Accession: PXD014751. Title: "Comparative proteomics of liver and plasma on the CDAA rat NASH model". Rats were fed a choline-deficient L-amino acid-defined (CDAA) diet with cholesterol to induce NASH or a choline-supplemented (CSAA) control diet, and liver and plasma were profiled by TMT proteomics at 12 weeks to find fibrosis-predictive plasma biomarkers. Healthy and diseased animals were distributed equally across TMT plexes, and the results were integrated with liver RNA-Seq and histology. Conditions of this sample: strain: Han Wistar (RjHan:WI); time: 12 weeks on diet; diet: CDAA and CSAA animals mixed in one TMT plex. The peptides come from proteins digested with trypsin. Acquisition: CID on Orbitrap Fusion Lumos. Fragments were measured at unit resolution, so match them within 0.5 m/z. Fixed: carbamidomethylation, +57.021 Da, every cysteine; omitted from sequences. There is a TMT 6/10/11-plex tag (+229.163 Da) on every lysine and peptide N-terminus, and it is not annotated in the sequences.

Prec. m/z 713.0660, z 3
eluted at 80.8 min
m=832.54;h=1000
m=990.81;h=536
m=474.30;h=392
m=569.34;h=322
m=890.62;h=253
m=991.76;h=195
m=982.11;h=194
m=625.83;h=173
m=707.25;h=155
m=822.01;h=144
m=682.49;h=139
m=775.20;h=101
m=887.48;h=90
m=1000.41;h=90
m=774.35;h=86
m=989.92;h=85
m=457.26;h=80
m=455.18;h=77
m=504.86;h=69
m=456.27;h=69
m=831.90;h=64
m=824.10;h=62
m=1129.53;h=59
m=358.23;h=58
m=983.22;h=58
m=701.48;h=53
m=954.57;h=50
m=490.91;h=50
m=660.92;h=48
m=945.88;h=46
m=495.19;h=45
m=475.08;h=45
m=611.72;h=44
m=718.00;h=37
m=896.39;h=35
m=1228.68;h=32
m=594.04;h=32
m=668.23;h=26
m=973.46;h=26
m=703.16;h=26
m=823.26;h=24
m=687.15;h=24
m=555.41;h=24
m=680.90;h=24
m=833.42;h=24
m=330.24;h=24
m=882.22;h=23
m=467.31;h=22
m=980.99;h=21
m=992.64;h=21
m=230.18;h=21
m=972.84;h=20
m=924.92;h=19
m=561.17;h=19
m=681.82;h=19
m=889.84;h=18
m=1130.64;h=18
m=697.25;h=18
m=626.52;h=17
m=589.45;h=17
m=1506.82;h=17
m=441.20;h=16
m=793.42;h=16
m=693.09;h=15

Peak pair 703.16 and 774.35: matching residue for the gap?
Spacing 71.19 -> alanine (A), residue mass 71.04.

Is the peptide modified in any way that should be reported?
Nope.

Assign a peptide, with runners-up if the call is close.
QHGKVEIIANDQGNR - 99%

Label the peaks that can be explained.
330.24	a1
358.23	b1
457.26	y4-NH3
467.31	a2
474.30	y4
495.19	b2
504.86	b5++
569.34	b6++
625.83	b7++
682.49	b8++
703.16	y6
707.25	precursor-H2O+++
718.00	b9++
774.35	y7
775.20	b10++
822.01	y13++
832.54	b11++
887.48	y8 or b12-H2O++
890.62	y14++
982.11	b14++
1000.41	y9
1129.53	y10
1130.64	y10 M+1
1228.68	y11